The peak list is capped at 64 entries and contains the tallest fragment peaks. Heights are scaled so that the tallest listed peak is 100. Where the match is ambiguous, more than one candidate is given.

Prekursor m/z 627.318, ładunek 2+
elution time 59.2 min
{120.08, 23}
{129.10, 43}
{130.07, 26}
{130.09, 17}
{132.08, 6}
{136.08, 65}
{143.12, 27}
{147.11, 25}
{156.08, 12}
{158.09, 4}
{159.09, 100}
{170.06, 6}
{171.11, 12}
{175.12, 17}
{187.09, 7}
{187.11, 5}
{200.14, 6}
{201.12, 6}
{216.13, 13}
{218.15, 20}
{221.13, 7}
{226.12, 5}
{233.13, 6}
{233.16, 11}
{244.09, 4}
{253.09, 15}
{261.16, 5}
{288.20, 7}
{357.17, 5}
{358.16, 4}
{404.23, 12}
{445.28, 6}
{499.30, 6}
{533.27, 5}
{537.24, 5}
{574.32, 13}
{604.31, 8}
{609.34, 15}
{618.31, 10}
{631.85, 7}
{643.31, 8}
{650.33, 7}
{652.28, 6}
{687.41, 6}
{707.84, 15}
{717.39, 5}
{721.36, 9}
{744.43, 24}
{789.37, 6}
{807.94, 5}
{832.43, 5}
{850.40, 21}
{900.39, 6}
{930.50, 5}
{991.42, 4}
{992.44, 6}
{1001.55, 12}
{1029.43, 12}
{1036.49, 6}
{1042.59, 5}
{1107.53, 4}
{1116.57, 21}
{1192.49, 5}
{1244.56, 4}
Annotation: 129.10 -> y1-H2O+, 130.09 -> y1-NH3+, 147.11 -> y1+, 159.09 -> immonium W, 200.14 -> y2-H2O+, 201.12 -> y2-NH3+, 218.15 -> y2+, 253.09 -> b2+, 404.23 -> y3+, 533.27 -> y4+, 537.24 -> b5+, 604.31 -> y5+, 618.31 -> precursor-H2O++, 650.33 -> b6+, 717.39 -> y6+, 721.36 -> b7+, 850.40 -> b8+, 1036.49 -> b9+, 1116.57 -> y10+
Sequences that fit:
- HN[Deamidated]GNLLAEWAK: 99%
PTMs: deamidation on N2 | Elemental formula: C56H84N16O17 | Theoretical neutral mass: 1252.6200 Da | Share of listed intensity explained: 43% | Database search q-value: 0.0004 | Order not shown by the fragments: G3-L5

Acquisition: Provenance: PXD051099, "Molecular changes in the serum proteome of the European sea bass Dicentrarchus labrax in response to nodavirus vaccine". Organism of origin: Dicentrarchus labrax. Recorded for this sample: material: blood serum. Enzyme: trypsin. Spectra from Orbitrap Exploris 480.